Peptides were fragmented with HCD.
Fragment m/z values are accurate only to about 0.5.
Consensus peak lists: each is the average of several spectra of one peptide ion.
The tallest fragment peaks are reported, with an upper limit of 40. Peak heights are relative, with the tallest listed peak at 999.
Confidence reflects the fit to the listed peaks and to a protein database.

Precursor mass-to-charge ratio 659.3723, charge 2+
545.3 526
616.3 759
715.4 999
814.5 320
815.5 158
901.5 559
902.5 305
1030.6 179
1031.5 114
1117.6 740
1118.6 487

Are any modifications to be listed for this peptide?
No, there is none to report.

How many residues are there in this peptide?
13 residues in total.

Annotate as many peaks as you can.
y5 = 545.3 | y6 +A = 616.3 | y7 +V = 715.4 | y8 +V = 814.5 | y9 +S = 901.5 | y10 +E = 1030.6 | y11 +S = 1117.6 | y8 isotope = 815.5 | y9 isotope = 902.5 | y10 isotope = 1031.5 | y11 isotope = 1118.6

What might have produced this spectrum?
SISESVVAGSLLR (99%)

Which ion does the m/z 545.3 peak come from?
For m/z 545.3, the assignment is y5: the last 5 residues (GSLLR), charge 1+.

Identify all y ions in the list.
y5, y6, y7, y8, y9, y10 and y11.

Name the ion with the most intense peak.
The ion at m/z 715.4 is y7, corresponding to the last 7 residues (VAGSLLR), charge 1+.